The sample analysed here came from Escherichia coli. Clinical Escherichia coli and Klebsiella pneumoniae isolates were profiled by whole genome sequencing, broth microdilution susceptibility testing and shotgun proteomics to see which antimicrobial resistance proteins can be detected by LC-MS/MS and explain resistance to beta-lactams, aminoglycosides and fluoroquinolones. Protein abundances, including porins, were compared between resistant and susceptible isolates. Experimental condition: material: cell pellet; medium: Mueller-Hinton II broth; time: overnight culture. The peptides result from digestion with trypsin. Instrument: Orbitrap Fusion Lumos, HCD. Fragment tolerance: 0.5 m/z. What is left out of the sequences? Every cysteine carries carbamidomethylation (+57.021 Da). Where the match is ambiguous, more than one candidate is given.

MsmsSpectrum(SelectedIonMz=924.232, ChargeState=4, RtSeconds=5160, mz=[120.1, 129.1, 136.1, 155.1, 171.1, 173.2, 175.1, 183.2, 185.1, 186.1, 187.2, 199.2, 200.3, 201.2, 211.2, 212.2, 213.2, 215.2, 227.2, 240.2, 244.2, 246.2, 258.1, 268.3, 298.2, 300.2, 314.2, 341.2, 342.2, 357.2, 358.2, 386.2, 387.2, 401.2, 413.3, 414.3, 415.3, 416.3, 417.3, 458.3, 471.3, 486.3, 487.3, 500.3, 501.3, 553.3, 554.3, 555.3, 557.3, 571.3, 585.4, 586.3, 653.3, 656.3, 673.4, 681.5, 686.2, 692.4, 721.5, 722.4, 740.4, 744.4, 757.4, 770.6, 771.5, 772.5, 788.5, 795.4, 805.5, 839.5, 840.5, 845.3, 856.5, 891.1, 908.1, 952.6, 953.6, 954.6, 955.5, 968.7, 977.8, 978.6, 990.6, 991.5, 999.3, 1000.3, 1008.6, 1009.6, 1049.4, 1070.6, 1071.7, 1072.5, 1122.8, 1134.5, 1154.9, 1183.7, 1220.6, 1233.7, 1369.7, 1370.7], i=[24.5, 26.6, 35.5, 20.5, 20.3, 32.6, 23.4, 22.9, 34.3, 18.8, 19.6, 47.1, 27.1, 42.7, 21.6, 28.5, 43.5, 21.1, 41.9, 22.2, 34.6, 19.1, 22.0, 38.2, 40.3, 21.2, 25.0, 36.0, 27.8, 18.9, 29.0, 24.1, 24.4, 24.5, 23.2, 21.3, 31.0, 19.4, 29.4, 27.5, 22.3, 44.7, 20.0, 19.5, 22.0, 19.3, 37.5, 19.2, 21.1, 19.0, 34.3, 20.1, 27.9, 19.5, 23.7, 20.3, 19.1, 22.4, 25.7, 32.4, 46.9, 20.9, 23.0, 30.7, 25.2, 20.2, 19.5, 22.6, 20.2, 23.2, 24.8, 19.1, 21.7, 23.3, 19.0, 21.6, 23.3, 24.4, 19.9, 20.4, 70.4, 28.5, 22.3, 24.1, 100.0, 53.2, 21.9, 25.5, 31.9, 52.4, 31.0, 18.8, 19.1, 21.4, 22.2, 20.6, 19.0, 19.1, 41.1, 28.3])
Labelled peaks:
- immonium F, 120.1
- a2, 173.2
- y1, 175.1
- b2-H2O, 183.2
- b2, 201.2
- b3-H2O, 240.2
- b3, 258.1
- b4, 387.2
- y4, 417.3
- b5, 458.3
- y9++, 500.3
- b6-H2O, 553.3
- y5, 554.3
- b6, 571.3
- y6, 653.3
- b14++ or y7-H2O, 722.4
- y7, 740.4
- y15++, 770.6
- y8, 839.5
- y19++, 977.8
- y9, 999.3
- y9 isotope, 1000.3
- y10, 1070.6
- y10 isotope, 1071.7
- y11 or y23++, 1183.7
- y13, 1369.7
- y13 isotope, 1370.7
Top hit: VTGQ(+0.98)ALTVNEKGEDVVVPGLFAVGEIACVSVHGANR (confidence 75%); alternatively VTGQALTVNEKGEDVVVPGLFAVGEIACVSVHGANR with an M+1 precursor (confidence 20%)
Either deamidation, or the instrument picked a heavier isotope.
Organism: Escherichia coli
Precursor neutral mass: 3692.899 Da